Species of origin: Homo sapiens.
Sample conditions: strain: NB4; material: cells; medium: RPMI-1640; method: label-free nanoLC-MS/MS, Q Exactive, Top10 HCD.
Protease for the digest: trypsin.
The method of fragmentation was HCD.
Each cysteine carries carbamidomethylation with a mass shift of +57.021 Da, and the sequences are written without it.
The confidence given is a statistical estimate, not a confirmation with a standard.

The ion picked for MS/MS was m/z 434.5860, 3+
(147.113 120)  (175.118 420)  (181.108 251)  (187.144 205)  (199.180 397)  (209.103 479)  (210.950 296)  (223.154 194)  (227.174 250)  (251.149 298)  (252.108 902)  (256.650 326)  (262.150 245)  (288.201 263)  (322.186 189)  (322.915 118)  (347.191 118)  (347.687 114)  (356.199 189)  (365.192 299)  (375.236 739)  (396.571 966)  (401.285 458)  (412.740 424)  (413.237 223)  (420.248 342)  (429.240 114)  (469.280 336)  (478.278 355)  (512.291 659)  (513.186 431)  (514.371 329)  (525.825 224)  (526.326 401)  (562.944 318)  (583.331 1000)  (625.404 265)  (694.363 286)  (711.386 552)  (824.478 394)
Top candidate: [Carbamyl]-AHLLLQAHLSR
Probability: 0.99
Theoretical neutral mass: 1300.7364 Da
Precursor error: -0.2 ppm
Share of listed intensity explained: 73%
Bonds covered: 10 of 10
From protein: Activating signal cointegrator 1 complex subunit 3 (ASCC3, Q8N3C0)
Protein's organism: Homo sapiens
Fragment annotation: y1 175.118, int(AH-CO) 181.108, int(LL-CO) 199.180, int(AH) 209.103, int(HL-CO) 223.154, int(LL) 227.174, int(HL) 251.149, b2 252.108, y4(2+) 256.650, y2 262.150, int(AHL) 322.186, y6-H2O(2+) 347.191, y6-NH3(2+) 347.687, y6(2+) 356.199, b3 365.192, y3 375.236, y10(3+) 396.571, y7(2+) 412.740, y8(2+) 469.280, b4 478.278, y4 512.291, y9(2+) 525.825, y5 583.331, y6-NH3 694.363, y6 711.386, y7 824.478